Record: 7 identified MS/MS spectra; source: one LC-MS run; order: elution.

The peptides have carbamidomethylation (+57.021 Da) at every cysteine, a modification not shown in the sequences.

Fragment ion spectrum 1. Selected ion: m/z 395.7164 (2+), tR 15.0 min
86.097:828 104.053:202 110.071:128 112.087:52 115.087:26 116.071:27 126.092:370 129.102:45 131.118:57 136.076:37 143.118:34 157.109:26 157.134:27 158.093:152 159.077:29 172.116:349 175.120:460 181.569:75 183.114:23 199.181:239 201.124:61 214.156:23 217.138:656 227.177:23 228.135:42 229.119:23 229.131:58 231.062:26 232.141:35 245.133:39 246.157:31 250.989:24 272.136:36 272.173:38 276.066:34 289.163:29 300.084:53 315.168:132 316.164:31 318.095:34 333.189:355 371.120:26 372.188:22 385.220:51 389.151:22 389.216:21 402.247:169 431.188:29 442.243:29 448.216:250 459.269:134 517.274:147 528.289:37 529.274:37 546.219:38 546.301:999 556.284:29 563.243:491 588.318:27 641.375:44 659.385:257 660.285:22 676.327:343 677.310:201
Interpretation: MLSGK[Acetyl]GR
How sure: near certain, 99%
Share of listed intensity explained: 58%
Taxon: Saccharomyces cerevisiae
Neutral mass: 789.418 Da
What each peak is: y1 175.120; y2 232.141; y3 402.247; y4 459.269; y5 546.301; y6 659.385; b2 245.133; y1-H2O 157.109; y1-NH3 158.093; y3-NH3 385.220; y4-NH3 442.243; y5-H2O 528.289; y5-NH3 529.274; y6-H2O 641.375; a2 217.138; internal LS-H2O 183.114; internal LS 201.124; internal GK[Acetyl] 228.135; internal SGK[Acetyl] 315.168; internal SGK[Acetyl]G 372.188; imm L/I 86.097; imm M 104.053; imm R-NH3 112.087; imm K(ac)-NH3 126.092; imm K(ac) 143.118

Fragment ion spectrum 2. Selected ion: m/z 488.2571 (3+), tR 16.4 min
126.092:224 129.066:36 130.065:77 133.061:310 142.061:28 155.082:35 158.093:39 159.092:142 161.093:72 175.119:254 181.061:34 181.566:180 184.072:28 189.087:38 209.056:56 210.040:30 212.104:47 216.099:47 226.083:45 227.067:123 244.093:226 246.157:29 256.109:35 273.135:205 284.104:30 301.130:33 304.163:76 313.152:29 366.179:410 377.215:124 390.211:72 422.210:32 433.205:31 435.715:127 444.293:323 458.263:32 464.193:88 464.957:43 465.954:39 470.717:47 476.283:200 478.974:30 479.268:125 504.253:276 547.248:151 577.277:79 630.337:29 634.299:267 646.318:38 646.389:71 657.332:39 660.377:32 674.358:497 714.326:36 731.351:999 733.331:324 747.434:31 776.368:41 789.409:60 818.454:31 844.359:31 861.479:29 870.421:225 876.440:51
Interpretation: TSPNTTNTK[Acetyl]VTTR
How sure: very likely, 90%
Share of listed intensity explained: 14%
Neutral mass: 1461.749 Da
What each peak is: y1 175.119; y3 377.215; y4 476.283; y5 646.389; y6 747.434; y7 861.479; b2 189.087; y1-NH3 158.093; a2 161.093; imm K(ac)-NH3 126.092

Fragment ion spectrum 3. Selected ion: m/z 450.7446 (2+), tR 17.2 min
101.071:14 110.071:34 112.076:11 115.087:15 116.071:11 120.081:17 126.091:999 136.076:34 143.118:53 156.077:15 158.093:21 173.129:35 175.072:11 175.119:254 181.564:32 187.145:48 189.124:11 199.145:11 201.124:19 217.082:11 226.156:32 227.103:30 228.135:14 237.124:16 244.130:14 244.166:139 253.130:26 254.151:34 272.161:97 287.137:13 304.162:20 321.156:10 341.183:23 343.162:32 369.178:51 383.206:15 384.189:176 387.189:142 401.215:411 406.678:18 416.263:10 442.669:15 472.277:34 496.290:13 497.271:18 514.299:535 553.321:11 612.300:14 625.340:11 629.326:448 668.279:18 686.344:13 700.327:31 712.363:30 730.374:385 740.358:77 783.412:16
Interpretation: K[Acetyl]TDIPER
How sure: very likely, 95%
Share of listed intensity explained: 84%
Taxon: Saccharomyces cerevisiae
Neutral mass: 899.475 Da
What each peak is: y1 175.119; y2 304.162; y3 401.215; y4 514.299; y5 629.326; y6 730.374; b2 272.161; b3 387.189; y1-NH3 158.093; y2-NH3 287.137; y3-H2O 383.206; y3-NH3 384.189; y4-H2O 496.290; y4-NH3 497.271; y5-NH3 612.300; y6-H2O 712.363; b2-H2O 254.151; b3-H2O 369.178; a1 143.118; a2 244.166; internal TD 217.082; internal PE 227.103; imm K(ac)-NH3 126.091

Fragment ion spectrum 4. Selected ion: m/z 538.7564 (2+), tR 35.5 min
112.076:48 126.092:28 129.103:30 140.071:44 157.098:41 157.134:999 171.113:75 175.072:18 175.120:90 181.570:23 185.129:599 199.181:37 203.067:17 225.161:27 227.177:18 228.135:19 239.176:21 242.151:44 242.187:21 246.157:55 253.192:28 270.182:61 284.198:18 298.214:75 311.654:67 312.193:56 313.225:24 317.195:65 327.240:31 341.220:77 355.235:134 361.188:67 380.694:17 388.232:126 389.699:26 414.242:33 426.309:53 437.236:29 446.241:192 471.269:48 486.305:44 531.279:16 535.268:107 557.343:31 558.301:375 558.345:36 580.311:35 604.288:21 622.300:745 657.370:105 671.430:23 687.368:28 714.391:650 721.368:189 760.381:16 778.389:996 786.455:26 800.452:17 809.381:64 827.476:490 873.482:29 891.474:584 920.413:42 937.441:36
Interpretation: [Acetyl]-PQNDYIER
How sure: very likely, 90%
Share of listed intensity explained: 4%
Taxon: Saccharomyces cerevisiae
Neutral mass: 1075.498 Da
What each peak is: y1 175.120; y4 580.311; y6 809.381; y7 937.441; b1 140.071; y7-NH3 920.413; a1 112.076

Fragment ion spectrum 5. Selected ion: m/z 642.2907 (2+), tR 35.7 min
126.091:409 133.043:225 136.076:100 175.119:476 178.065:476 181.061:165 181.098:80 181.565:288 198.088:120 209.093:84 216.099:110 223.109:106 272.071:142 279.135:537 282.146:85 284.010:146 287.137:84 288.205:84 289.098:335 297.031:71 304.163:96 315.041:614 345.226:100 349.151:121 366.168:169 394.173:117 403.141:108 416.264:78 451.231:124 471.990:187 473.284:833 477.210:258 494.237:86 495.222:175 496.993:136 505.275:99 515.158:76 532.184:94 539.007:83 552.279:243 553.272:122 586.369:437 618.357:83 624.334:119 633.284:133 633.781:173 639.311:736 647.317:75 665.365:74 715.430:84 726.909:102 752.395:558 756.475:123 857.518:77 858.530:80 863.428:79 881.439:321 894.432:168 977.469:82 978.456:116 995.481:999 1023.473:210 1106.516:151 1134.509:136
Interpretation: CQNELSTFER
How sure: near certain, 99%
Share of listed intensity explained: 42%
Taxon: Saccharomyces cerevisiae
Neutral mass: 1282.567 Da
What each peak is: y1 175.119; y2 304.163; y3 451.231; y4 552.279; y5 639.311; y6 752.395; y7 881.439; y8 995.481; b2 289.098; b3 403.141; b4 532.184; y2-NH3 287.137; y7-H2O 863.428; y8-H2O 977.469; y8-NH3 978.456; y9-NH3 1106.516; y9-H2O++ 553.272; b2-NH3 272.071; b4-NH3 515.158; a1 133.043; precursor-H2O++ 633.284; precursor-NH3++ 633.781

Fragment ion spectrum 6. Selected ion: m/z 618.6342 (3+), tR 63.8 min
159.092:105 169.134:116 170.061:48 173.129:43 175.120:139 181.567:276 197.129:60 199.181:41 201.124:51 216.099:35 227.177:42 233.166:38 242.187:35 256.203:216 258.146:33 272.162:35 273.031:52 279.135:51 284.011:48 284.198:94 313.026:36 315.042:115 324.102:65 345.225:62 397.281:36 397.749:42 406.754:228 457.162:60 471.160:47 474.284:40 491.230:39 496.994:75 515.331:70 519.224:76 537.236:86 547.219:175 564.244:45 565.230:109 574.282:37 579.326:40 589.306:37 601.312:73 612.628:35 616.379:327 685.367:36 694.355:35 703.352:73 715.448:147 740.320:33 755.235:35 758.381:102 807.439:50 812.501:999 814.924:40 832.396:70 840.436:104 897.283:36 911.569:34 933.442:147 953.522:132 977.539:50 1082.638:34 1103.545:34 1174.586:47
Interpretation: SGIYCVAK[Acetyl]TENDWIR
How sure: very likely, 90%
Share of listed intensity explained: 13%
Taxon: Saccharomyces cerevisiae
Neutral mass: 1852.881 Da
What each peak is: y1 175.120; y3 474.284; y4 589.306; y5 703.352; y6 832.396; y7 933.442; y8 1103.545; y9 1174.586; b3 258.146; precursor-H2O+++ 612.628; imm W 159.092

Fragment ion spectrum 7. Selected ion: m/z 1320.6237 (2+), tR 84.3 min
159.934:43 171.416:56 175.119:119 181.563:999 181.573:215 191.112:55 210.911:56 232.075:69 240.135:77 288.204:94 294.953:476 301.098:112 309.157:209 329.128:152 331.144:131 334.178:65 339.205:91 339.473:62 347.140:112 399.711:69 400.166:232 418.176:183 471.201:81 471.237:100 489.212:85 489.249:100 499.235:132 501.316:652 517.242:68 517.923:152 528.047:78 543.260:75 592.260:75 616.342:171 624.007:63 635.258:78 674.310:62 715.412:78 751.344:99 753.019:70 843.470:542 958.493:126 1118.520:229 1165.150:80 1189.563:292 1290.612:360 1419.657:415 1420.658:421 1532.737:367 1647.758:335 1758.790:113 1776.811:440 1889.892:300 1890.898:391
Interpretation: VACSVAYLEDIETACDQVDNVIR
How sure: near certain, 99%
Share of listed intensity explained: 66%
Taxon: Saccharomyces cerevisiae
Neutral mass: 2639.233 Da
What each peak is: y1 175.119; y2 288.204; y4 501.316; y5 616.342; y6 715.412; y7 843.470; y8 958.493; y9 1118.520; y10 1189.563; y11 1290.612; y12 1419.657; y13 1532.737; y14 1647.758; y15 1776.811; y16 1889.892; b3 331.144; b4 418.176; b5 517.242; b7 751.344; y15-H2O 1758.790; b4-H2O 400.166; b5-H2O 499.235; a5 489.249; internal AC 232.075; internal CSV-H2O 329.128; internal VAY 334.178; internal CSV 347.140; y12 isotope 1420.658; y16 isotope 1890.898

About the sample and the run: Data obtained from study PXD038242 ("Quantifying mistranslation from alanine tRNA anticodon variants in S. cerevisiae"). The biological material was derived from Saccharomyces cerevisiae. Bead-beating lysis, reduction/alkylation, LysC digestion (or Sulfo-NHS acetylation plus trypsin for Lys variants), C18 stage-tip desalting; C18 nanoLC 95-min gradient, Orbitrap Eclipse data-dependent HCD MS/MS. Sample conditions: material: cells; medium: medium lacking leucine and uracil. Cleavage enzyme: trypsin. Measured on Orbitrap Eclipse (HCD).